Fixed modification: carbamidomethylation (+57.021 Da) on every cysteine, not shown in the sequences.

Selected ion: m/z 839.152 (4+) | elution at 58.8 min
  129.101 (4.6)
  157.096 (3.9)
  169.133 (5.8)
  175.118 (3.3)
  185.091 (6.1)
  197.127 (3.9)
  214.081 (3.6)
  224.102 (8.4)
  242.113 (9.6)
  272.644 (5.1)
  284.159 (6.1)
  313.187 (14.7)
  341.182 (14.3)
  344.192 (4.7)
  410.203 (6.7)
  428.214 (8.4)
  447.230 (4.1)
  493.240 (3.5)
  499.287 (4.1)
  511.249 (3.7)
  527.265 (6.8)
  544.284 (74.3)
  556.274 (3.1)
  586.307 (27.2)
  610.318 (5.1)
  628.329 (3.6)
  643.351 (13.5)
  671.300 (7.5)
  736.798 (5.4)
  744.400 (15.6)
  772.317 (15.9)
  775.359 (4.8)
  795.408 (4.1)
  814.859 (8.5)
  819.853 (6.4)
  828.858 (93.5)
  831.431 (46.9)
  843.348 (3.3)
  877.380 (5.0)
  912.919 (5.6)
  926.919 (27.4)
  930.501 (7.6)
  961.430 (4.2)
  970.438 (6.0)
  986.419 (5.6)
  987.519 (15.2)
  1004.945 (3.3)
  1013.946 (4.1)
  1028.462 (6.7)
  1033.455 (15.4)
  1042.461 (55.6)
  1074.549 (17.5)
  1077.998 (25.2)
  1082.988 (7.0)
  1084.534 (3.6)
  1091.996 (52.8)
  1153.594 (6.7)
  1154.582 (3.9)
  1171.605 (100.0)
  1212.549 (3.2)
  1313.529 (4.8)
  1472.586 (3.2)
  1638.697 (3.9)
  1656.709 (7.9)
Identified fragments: {"int GV-28": 129.101, "int GV": 157.096, "int PV-28": 169.133, "y1": 175.118, "int PS": 185.091, "int PV": 197.127, "int PSG-18": 224.102, "int PSG": 242.113, "y6^2": 272.644, "int PVS": 284.159, "int SGVP": 341.182, "b4": 344.192, "int PVSSG": 428.214, "y5": 447.230, "y6": 544.284, "b6": 556.274, "y13^2": 586.307, "y7": 643.351, "b7": 671.300, "b14^2": 736.798, "y8": 744.400, "b15^2": 772.317, "b16-18^2": 819.853, "b16^2": 828.858, "y9": 831.431, "b9": 843.348, "b17^2": 877.380, "b18^2": 926.919, "y10": 930.501, "b19-18^2": 961.430, "b19^2": 970.438, "y11": 987.519, "b20-18^2": 1004.945, "b20^2": 1013.946, "b21-18^2": 1033.455, "b21^2": 1042.461, "y12": 1074.549, "b22-18^2": 1082.988, "b22^2": 1091.996, "y13-18": 1153.594, "y13-17": 1154.582, "y13": 1171.605, "b25^2": 1212.549, "b14": 1472.586, "b16-18": 1638.697, "b16": 1656.709}
Top hit: KGSAPDDGDNDREDALPVSSGVPSGVSTVPTGGGR, probability 99%
Molecular formula: C136H221N43O56; Explained intensity: 86%; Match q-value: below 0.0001; Source protein: Helicase associated domain (Ha2) protein (TGME49_318440, A0A125YMN8); Taxon: Toxoplasma gondii

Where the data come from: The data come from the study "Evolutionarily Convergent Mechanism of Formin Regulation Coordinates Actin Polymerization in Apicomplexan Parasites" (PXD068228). Derived from Toxoplasma gondii ME49. Recorded for this sample: strain: ME49; extract: in-gel tryptic digest. The digesting enzyme was trypsin. The mass spectrometer was Orbitrap Eclipse.